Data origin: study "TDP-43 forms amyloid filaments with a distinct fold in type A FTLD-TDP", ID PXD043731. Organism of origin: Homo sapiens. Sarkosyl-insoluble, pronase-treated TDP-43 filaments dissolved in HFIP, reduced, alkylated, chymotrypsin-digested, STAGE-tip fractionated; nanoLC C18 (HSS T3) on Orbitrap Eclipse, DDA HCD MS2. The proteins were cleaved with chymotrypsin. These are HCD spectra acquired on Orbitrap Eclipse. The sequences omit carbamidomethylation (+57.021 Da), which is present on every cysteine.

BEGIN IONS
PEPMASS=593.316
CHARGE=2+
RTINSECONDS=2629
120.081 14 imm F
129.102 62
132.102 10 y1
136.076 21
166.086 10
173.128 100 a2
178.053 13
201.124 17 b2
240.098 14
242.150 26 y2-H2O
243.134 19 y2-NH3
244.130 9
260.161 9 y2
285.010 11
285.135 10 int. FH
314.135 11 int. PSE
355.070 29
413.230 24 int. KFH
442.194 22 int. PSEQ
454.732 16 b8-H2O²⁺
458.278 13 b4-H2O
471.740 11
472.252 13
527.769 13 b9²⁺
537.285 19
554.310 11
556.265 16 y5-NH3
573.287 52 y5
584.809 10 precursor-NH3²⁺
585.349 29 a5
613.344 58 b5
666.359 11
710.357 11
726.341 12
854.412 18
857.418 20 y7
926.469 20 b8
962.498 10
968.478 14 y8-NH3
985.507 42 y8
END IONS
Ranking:
1) SIKFHPSEQL (99%)
Modifications: none | Theoretical neutral mass: 1184.6190 Da | Intensity explained: 66% | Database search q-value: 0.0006 | Protein match: WD repeat-containing protein 37 (WDR37, Q9Y2I8) | Protein positions: 204-213 | Organism: Homo sapiens | Termini: one end was not made by the enzyme